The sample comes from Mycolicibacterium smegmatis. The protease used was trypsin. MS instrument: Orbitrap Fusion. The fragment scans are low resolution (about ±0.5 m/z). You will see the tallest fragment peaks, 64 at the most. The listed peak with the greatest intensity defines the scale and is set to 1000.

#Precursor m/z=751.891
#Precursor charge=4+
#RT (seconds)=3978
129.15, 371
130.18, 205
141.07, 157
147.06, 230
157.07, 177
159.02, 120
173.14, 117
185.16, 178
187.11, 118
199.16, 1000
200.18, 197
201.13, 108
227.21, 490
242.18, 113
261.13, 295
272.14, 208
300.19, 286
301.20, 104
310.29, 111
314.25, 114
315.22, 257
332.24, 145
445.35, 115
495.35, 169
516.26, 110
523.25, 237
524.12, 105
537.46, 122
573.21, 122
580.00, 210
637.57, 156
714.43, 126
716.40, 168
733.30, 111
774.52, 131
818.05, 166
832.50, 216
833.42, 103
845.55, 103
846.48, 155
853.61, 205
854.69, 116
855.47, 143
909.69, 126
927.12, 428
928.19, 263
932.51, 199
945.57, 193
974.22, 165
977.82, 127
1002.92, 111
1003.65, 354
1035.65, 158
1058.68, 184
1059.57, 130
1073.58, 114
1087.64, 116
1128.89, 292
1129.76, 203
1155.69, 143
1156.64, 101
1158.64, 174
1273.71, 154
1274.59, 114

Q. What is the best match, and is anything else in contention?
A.
* ILAEANHPLVIQAETMDAGADKAAELANK 98%

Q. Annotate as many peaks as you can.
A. 129.15 (y1-H2O), 147.06 (y1), 199.16 (a2), 227.21 (b2), 261.13 (y2), 314.25 (y3-H2O), 315.22 (y3-NH3), 332.24 (y3), 445.35 (y4), 580.00 (y12^2), 637.57 (y13^2), 716.40 (y7), 818.05 (y16^2), 846.48 (b8), 853.61 (y17^2), 927.12 (y27^3), 974.22 (y19^2), 1058.68 (b10), 1059.57 (b10+i), 1087.64 (y11), 1128.89 (y22^2), 1158.64 (y12), 1273.71 (y13), 1274.59 (y13+i)

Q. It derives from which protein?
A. Succinate--CoA ligase [ADP-forming] subunit beta (sucC, A0R3M4), residues 359 to 387.

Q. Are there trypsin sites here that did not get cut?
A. Yes: after K22 (1 in all).